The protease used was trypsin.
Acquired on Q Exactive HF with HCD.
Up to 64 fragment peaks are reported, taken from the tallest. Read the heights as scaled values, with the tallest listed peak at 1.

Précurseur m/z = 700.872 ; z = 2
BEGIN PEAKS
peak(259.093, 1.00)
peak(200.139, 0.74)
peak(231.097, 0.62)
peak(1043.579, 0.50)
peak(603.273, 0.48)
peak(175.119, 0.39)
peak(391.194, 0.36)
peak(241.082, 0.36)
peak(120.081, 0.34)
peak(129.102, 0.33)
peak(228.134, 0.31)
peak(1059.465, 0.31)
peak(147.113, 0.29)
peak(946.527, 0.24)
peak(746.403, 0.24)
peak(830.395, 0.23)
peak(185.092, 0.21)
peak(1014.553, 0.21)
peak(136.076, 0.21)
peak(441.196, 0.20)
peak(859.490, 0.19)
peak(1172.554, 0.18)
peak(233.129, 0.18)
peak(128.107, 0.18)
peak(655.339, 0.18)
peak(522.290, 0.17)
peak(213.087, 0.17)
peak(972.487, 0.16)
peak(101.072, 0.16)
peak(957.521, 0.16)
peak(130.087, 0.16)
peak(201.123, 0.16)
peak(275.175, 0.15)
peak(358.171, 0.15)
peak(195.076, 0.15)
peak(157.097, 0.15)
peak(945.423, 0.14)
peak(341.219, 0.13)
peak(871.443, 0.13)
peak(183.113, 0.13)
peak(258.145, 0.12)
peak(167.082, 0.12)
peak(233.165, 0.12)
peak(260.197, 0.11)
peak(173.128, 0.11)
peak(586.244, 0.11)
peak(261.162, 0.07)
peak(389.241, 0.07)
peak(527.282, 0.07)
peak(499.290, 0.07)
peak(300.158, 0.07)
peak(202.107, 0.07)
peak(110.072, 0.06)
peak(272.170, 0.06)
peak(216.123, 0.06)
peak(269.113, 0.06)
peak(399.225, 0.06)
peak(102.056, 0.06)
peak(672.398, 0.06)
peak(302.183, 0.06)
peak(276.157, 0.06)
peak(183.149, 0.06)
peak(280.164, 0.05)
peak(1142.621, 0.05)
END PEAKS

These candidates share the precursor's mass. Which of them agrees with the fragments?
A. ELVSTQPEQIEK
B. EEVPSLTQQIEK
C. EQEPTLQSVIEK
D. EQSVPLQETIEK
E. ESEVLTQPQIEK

Answer: B

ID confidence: highly likely
Labelled peaks: Q immonium (101.072) | a1 (102.056) | y1-H2O (129.102) | y1-NH3 (130.087) | y1 (147.113) | a2 (231.097) | b2-H2O (241.082) | y2-H2O (258.145) | b2 (259.093) | y2 (276.157) | internal TQQ (358.171) | y3 (389.241) | internal PSLT (399.225) | y4-H2O (499.290) | y9^2 (522.290) | internal PSLTQ (527.282) | b6 (655.339) | y6 (746.403) | y7 (859.490) | y8 (946.527) | y9 (1043.579) | y10 (1142.621)